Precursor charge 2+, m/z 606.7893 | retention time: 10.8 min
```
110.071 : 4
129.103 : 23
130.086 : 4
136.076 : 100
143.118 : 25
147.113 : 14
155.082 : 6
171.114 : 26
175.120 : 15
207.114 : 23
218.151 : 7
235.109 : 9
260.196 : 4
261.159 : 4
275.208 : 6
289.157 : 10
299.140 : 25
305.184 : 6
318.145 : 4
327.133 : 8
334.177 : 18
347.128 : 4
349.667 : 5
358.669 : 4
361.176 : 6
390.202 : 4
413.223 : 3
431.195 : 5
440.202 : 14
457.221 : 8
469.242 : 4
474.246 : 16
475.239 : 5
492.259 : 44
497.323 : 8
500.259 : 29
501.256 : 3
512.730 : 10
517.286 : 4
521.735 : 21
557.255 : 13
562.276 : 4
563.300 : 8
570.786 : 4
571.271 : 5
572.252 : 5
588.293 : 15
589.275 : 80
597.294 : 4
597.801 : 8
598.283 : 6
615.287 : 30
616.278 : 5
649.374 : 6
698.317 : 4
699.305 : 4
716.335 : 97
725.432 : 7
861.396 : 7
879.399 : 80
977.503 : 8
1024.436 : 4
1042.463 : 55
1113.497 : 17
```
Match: VAYYTDSTHR
Probability correct: 99%
Formula: C53H77N15O18 | Monoisotopic mass: 1211.5571 Da | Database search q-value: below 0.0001 | Taxon: Nitratidesulfovibrio vulgaris | Precursor neutral mass: 1211.564 Da | Order taken from the database: T8-H9
Ion assignments: 110.07 H immonium | 136.08 Y immonium | 143.12 a2 | 171.11 b2 | 175.12 y1 | 207.11 internal AY-CO | 235.11 internal AY | 299.14 y5-H2O(2+) | 327.13 internal YY | 334.18 b3 | 349.67 y6-H2O(2+) | 358.67 y6(2+) | 413.22 y3 | 431.20 y7-H2O(2+) | 440.20 y7(2+) | 500.26 y4 | 512.73 y8-H2O(2+) | 521.74 y8(2+) | 557.26 y9(2+) | 598.28 b5 | 615.29 y5 | 698.32 y6-H2O | 699.31 y6-NH3 | 716.34 y6 | 861.40 y7-H2O | 879.40 y7 | 1042.46 y8 | 1113.50 y9

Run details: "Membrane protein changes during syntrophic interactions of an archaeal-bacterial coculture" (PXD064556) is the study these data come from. Organisms in this study: Nitratidesulfovibrio vulgaris str. Hildenborough and Methanococcus maripaludis S2. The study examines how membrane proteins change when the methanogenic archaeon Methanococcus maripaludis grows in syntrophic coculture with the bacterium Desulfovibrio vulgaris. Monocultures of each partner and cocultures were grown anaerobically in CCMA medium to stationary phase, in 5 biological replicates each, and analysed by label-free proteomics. Sample conditions: material: whole cells; medium: CCMA medium, anaerobic, 37 °C; time: stationary phase. Digestion of the proteins employed trypsin. MS2 spectra: HCD, acquired on Orbitrap Exploris 480.